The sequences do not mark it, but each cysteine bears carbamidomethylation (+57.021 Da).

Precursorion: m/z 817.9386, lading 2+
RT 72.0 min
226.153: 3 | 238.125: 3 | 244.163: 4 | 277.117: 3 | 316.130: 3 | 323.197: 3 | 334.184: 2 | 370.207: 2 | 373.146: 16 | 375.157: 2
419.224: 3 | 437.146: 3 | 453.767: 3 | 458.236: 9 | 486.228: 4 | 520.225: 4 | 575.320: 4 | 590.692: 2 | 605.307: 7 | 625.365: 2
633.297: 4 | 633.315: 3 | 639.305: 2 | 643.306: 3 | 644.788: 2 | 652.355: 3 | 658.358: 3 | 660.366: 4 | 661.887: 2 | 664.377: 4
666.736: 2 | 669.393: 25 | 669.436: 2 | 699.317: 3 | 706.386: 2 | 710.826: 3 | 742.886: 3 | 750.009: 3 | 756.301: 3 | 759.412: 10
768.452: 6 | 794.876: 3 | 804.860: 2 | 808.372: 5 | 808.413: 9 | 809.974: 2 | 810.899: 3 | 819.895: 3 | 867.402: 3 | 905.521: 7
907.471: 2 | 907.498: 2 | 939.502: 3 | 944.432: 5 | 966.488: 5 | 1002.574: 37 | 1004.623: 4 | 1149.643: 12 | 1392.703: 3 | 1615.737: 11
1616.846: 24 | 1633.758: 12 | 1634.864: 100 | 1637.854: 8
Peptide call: WEGIFPHVPNITPK (0.99)
Chemical formula: C79H115N19O19
Bonds covered: 8 of 13
Source protein: Plasminogen (LOC113120498, A0A6P6RM09)
Fragment ions:
226.153: 3 = y2-H2O | 238.125: 3 = ? | 244.163: 4 = y2 | 277.117: 3 = ? | 316.130: 3 = b2 | 323.197: 3 = ? | 334.184: 2 = int PHV | 370.207: 2 = ? | 373.146: 16 = b3 | 375.157: 2 = ?
419.224: 3 = ? | 437.146: 3 = ? | 453.767: 3 = ? | 458.236: 9 = a4 | 486.228: 4 = b4 | 520.225: 4 = ? | 575.320: 4 = y10²⁺ | 590.692: 2 = ? | 605.307: 7 = a5 | 625.365: 2 = ?
633.297: 4 = b5 | 633.315: 3 = ? | 639.305: 2 = ? | 643.306: 3 = ? | 644.788: 2 = ? | 652.355: 3 = y6-NH3 | 658.358: 3 = int PHVPNI | 660.366: 4 = y12²⁺ | 661.887: 2 = ? | 664.377: 4 = ?
666.736: 2 = ? | 669.393: 25 = y6 | 669.436: 2 = ? | 699.317: 3 = ? | 706.386: 2 = ? | 710.826: 3 = ? | 742.886: 3 = ? | 750.009: 3 = ? | 756.301: 3 = ? | 759.412: 10 = ?
768.452: 6 = y7 | 794.876: 3 = ? | 804.860: 2 = ? | 808.372: 5 = ? | 808.413: 9 = ? | 809.974: 2 = ? | 810.899: 3 = ? | 819.895: 3 = ? | 867.402: 3 = b7 | 905.521: 7 = y8
907.471: 2 = ? | 907.498: 2 = ? | 939.502: 3 = ? | 944.432: 5 = ? | 966.488: 5 = b8 | 1002.574: 37 = y9 | 1004.623: 4 = ? | 1149.643: 12 = y10 | 1392.703: 3 = ? | 1615.737: 11 = ?
1616.846: 24 = ? | 1633.758: 12 = ? | 1634.864: 100 = p | 1637.854: 8 = ?

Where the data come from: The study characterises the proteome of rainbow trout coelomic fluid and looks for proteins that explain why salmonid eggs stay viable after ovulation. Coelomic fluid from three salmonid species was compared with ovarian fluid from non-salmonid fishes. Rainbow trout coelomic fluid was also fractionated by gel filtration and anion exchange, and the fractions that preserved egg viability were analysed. enzyme=trypsin. Instrument used: timsTOF Pro.